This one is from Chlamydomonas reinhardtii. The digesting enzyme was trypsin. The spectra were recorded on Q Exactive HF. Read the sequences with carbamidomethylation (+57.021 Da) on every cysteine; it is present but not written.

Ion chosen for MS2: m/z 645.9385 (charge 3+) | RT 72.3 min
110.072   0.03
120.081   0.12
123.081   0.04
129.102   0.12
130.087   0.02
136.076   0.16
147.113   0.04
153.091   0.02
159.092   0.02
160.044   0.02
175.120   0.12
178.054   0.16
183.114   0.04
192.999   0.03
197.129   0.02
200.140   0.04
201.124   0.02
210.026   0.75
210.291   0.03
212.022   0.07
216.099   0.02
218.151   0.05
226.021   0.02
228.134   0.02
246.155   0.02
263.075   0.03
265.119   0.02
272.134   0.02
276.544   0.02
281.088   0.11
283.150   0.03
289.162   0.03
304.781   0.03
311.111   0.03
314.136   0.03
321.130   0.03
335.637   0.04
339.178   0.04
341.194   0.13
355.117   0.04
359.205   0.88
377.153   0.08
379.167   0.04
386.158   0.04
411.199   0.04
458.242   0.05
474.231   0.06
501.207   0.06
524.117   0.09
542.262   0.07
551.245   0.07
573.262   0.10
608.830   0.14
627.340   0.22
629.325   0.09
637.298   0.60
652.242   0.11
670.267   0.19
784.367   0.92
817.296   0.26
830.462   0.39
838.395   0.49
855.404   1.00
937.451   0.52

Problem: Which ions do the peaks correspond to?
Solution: 110.072 immonium H; 120.081 immonium F; 136.076 immonium Y; 175.120 y(1); 183.114 int. TV-18; 201.124 int. TV; 265.119 int. YT; 335.637 b(6)^2; 341.194 y(3)-18; 355.117 b(3); 359.205 y(3); 474.231 y(4); 637.298 y(5); 670.267 b(6); 784.367 y(6); 817.296 b(7); 855.404 y(7)

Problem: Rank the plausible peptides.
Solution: CGHTVDM[Oxidation]YTAFYDPSR (prob. 99%)

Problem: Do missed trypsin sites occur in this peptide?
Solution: Zero.

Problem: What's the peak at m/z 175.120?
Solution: The signal at m/z 175.120 is annotated y(1): the last residue (R), charge 1+.

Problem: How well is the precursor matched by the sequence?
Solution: The expected m/z is 645.9382, making the error +0.5 ppm.